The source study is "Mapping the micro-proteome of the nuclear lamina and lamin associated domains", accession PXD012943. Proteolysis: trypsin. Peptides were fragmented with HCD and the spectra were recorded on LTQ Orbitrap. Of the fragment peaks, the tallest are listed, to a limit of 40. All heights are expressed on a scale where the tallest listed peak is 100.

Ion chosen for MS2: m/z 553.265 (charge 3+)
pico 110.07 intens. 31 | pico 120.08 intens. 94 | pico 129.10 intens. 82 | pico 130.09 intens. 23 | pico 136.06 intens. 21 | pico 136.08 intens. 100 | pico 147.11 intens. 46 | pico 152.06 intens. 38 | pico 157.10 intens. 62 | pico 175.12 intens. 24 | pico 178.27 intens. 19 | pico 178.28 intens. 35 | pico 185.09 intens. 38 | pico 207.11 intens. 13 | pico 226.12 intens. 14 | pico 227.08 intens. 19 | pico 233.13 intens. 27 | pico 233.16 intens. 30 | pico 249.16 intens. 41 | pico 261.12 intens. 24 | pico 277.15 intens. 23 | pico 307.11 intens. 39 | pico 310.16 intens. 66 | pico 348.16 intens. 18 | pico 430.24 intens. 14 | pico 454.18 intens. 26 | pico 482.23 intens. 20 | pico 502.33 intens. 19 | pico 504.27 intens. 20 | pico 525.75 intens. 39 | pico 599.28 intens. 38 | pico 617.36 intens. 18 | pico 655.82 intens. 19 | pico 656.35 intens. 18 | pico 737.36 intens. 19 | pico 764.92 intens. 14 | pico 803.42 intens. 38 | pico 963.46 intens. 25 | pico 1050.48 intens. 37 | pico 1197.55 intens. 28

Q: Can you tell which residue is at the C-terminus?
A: Lysine, i.e. K.

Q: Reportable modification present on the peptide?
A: Yes, the following: carbamidomethylation on C7.

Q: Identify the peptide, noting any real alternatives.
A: SPYLFSC(cam)GEDKQVK, good

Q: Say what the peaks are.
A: 120.08 [Imm-F], 129.10 [y1-H2O], 130.09 [y1-NH3], 136.08 [Imm-Y], 147.11 [y1], 157.10 [a2], 185.09 [b2], 233.13 [internal-PY-CO], 249.16 [internal-YL-CO], 261.12 [internal-PY], 277.15 [internal-YL], 348.16 [b3], 482.23 [y8(2+)], 502.33 [y4], 525.75 [y9(2+)], 599.28 [y10(2+)], 617.36 [y5], 655.82 [y11(2+)], 737.36 [y12(2+)], 803.42 [y7], 963.46 [y8], 1050.48 [y9], 1197.55 [y10]

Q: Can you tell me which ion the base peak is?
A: m/z 136.08 is assigned as Imm-Y, that is, the immonium ion of tyrosine.

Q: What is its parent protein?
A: Pleiotropic regulator 1 (Plrg1, Q922V4), residues 257 to 270.